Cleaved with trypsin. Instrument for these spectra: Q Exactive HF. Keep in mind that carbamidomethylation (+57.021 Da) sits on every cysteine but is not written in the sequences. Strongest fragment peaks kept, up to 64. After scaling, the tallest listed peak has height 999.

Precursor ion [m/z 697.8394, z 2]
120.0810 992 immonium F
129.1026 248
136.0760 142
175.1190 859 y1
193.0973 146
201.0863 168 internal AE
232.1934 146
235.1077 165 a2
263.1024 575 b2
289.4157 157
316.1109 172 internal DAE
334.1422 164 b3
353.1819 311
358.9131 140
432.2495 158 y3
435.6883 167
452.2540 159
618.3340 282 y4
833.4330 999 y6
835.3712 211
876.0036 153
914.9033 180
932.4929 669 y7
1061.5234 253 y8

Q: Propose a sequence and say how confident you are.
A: FDAEVSQWKER
Confidence in the match: confident, 99%

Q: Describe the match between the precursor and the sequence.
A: Against the calculated m/z of 697.8386, the error is +1.2 ppm.

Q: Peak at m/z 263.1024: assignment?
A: The m/z 263.1024 peak is b2, meaning the first 2 residues (FD), charge 1+.

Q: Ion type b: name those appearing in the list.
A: b2 and b3.

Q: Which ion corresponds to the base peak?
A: m/z 833.4330 is assigned as y6, that is, the last 6 residues (SQWKER), charge 1+.